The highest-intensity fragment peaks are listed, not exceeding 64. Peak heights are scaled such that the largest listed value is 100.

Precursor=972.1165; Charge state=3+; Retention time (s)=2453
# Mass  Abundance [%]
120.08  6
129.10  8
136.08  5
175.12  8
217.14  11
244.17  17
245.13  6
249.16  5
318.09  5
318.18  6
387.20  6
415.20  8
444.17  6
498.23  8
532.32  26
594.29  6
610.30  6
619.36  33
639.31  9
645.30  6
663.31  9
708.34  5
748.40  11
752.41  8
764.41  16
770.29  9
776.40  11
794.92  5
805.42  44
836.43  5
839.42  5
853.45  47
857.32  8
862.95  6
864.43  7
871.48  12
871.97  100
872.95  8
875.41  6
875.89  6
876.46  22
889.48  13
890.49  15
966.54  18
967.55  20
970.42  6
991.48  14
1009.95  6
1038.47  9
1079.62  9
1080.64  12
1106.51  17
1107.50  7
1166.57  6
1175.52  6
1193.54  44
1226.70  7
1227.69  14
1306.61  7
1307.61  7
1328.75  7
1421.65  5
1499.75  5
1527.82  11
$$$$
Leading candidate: LYGSFALSGPDGPGSSDISDDAGESPFLR (confident, 99%)
PTMs: none
Molecular formula: C127H188N32O47
Precursor error: -1.0 ppm
Explained intensity: 40%
Bonds covered: 16 of 28
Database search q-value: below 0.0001
Source protein: RagB/SusD domain-containing protein (Celly_2430, F0RHI1)
Residues: 51-79
Protein's organism: Cellulophaga lytica
Annotated peaks: 1193.54 y11; 805.42 y7; 619.36 y5; 532.32 y4; 876.46 y8; 1106.51 y10; 991.48 y9; 748.40 y6; 1038.47 y21^2; 639.31 b6; 752.41 b7; 175.12 y1; 1307.61 y12 isotope; 1306.61 y12; 875.41 y17^2; 1009.95 y20^2; 1175.52 y11-H2O; 645.30 y12-NH3^2; 444.17 PGSSD internal; 120.08 F immonium; 136.08 Y immonium; 249.16 a2; 1421.65 y13; 839.42 b8; 318.09 SDD internal

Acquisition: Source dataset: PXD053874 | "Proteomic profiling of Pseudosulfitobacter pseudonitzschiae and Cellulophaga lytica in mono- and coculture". Species listed for the study: Cellulophaga lytica and Pseudosulfitobacter pseudonitzschiae. Recorded for this sample: material: cells from agar colonies; medium: RMAR agar (1.2% agar). The peptides come from proteins digested with trypsin. Setup: Orbitrap Exploris 480, HCD.